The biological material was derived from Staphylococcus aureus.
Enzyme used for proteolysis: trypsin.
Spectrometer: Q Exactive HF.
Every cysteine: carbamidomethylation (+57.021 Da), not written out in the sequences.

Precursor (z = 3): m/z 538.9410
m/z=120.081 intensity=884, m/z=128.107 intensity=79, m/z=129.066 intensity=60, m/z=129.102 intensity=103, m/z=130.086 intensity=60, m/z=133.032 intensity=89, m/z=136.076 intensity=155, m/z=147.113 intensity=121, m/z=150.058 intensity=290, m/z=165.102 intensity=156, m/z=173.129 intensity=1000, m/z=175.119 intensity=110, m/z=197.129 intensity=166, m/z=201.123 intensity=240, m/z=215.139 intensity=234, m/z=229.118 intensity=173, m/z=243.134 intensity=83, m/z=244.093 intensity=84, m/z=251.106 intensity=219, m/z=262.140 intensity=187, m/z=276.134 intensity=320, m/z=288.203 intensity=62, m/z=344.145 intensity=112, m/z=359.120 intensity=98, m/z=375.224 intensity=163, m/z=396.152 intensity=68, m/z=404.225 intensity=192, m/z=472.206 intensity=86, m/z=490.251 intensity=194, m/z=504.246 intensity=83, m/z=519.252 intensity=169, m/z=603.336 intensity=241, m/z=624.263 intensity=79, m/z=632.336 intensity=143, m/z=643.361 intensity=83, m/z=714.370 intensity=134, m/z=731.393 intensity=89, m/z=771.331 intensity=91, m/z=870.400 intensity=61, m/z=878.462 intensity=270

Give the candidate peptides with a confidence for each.
  EEHLDFVIIDTAGR 0.99

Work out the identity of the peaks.
y1 = 175.119 | y4 = 404.225 | y5 = 519.252 | y6 = 632.336 | b3 = 396.152 | b5 = 624.263 | b6 = 771.331 | b7 = 870.400 | immonium F = 120.081

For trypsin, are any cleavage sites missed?
No, none.

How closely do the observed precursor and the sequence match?
Against the calculated m/z of 538.9423, the error is -2.3 ppm.